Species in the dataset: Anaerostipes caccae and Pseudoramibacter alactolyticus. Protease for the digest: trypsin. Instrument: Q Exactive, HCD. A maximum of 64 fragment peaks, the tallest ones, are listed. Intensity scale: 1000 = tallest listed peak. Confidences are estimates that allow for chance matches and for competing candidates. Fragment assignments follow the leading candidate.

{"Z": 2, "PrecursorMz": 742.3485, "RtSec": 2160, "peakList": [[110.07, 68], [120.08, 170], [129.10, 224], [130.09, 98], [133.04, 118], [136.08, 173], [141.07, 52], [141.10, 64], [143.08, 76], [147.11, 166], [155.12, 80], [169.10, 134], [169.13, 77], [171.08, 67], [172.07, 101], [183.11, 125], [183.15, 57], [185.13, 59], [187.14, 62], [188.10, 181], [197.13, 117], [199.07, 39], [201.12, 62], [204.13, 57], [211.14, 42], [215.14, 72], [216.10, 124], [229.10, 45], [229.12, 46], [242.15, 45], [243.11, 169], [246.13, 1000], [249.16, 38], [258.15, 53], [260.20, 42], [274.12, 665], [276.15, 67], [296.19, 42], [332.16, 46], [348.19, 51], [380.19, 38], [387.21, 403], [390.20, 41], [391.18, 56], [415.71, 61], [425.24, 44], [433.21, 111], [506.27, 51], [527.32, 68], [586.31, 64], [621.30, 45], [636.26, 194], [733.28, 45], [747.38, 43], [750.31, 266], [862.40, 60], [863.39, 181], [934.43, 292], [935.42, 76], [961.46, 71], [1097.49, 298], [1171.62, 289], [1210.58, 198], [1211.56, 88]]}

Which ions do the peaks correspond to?
246.13 → a2+
274.12 → b2+
387.21 → b3+
1097.49 → y10+
934.43 → y9+
750.31 → y7+
129.10 → y1-H2O+
1210.58 → y11+
636.26 → y6+
863.39 → y8+
136.08 → immonium Y
147.11 → y1+
133.04 → a1+
130.09 → y1-NH3+
276.15 → y2+
185.13 → AI internal
391.18 → y3+
258.15 → y2-H2O+
348.19 → LYA internal
621.30 → b5+
733.28 → y7-NH3+

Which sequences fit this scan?
1) C[Carbamidomethyl]LLYAINGGMDEK [0.99]
Further peaks fit a co-eluting peptide: GNAAPIVDIEAVC[Carbamidomethyl]R, charge 2, m/z 742.88; its peaks: b2+ 172.07, b3+ 243.11, y6+ 747.38, y7+ 862.40, y10+ 1171.62